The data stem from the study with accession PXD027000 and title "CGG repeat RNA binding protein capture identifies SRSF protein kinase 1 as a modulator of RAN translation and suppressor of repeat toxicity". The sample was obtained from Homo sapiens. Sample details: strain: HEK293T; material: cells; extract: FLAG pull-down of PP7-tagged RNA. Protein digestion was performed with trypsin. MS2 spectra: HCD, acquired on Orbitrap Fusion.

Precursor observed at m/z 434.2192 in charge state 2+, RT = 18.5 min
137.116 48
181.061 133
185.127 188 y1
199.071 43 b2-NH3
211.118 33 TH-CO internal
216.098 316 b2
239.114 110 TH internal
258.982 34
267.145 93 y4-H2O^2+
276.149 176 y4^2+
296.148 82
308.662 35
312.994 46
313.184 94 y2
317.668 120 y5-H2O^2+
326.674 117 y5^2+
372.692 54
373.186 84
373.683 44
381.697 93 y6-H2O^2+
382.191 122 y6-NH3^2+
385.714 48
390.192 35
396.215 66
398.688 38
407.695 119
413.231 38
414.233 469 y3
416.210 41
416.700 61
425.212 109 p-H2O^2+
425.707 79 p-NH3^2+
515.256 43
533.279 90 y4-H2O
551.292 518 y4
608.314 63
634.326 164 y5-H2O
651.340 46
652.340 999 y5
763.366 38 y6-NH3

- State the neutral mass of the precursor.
  A neutral mass of 866.424 Da follows from (m/z − 1.00728) × 2.

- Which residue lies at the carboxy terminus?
  Arginine (R)

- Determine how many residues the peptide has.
  The peptide has 7 residues.

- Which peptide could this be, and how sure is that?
  1) SQTHTQR[+10.0083] (very high)